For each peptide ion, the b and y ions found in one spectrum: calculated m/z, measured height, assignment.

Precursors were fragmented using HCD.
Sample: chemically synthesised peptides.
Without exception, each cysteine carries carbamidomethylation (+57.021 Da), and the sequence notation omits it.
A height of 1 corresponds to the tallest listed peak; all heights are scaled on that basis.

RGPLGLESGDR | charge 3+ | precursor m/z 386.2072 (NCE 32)
156.095 [0.01] "b3^2"
174.087 [0.01] "y3^2"
175.119 [0.28] "y1"
212.637 [0.01] "b4^2"
214.130 [0.17] "b2"
217.603 [0.03] "y4^2"
241.148 [0.01] "b5^2"
290.146 [0.04] "y2"
311.183 [0.04] "b3"
347.167 [0.21] "y3"
424.267 [0.10] "b4"
434.199 [0.52] "y4"
481.288 [1.00] "b5"
563.242 [0.35] "y5"
594.372 [0.17] "b6"
676.326 [0.02] "y6"
723.415 [0.03] "b7"
733.348 [0.03] "y7"

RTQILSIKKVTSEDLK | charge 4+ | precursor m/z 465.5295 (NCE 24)
147.113 [0.10] "y1"
193.611 [0.01] "b3^2"
250.153 [0.02] "b4^2"
258.156 [0.01] "b2"
260.197 [0.44] "y2"
306.695 [0.03] "b5^2"
307.175 [0.01] "y8^3"
350.211 [0.02] "b6^2"
386.215 [0.18] "b3"
387.568 [0.01] "y10^3"
416.578 [0.03] "y11^3"
454.273 [0.07] "y12^3"
495.631 [0.01] "b13^3"
499.299 [0.31] "b4"
504.266 [0.01] "y4"
524.306 [0.04] "y9^2"
533.974 [1.00] "b14^3"
534.848 [0.01] "b9^2"
571.668 [0.04] "b15^3"
580.848 [0.04] "y10^2"
584.382 [0.01] "b10^2"
591.298 [0.03] "y5"
612.383 [0.03] "b5"
624.364 [0.38] "y11^2"
680.906 [0.09] "y12^2"
692.346 [0.01] "y6"
699.415 [0.02] "b6"

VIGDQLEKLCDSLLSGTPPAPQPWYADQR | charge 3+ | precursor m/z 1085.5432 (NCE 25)
175.119 [0.01] "y1"
213.160 [0.02] "b2"
270.181 [0.01] "b3"
303.178 [0.14] "y2"
385.208 [0.01] "b4"
418.204 [0.02] "y3"
468.222 [0.02] "y7^2"
489.242 [0.03] "y4"
513.267 [0.02] "b5"
580.778 [0.04] "y9^2"
616.296 [0.01] "y10^2"
626.351 [0.01] "b6"
636.319 [0.01] "b11^2"
652.305 [0.03] "y5"
664.823 [0.02] "y11^2"
679.835 [0.03] "b12^2"
713.349 [1.00] "y12^2"
736.377 [0.03] "b13^2"
755.393 [0.03] "b7"
763.873 [0.01] "y13^2"
792.384 [0.01] "y14^2"
792.919 [0.01] "b14^2"
835.900 [0.01] "y15^2"
836.435 [0.02] "b15^2"
838.384 [0.01] "y6"
864.945 [0.01] "b16^2"
883.488 [0.01] "b8"
915.469 [0.02] "b17^2"
935.437 [0.12] "y7"
963.996 [0.01] "b18^2"
992.500 [0.01] "y18^2"
996.572 [0.03] "b9"
1048.041 [0.01] "b20^2"
1156.603 [0.02] "b10"
1160.548 [0.14] "y9"
1186.571 [0.01] "y21^2"
1231.585 [0.02] "y10"
1250.618 [0.01] "y22^2"
1271.630 [0.01] "b11"
1328.638 [0.08] "y11"
1358.662 [0.01] "b12"
1425.691 [0.26] "y12"
1471.746 [0.03] "b13"
1526.739 [0.01] "y13"
1583.760 [0.02] "y14"
1670.792 [0.02] "y15"
1728.884 [0.01] "b16"
1829.931 [0.06] "b17"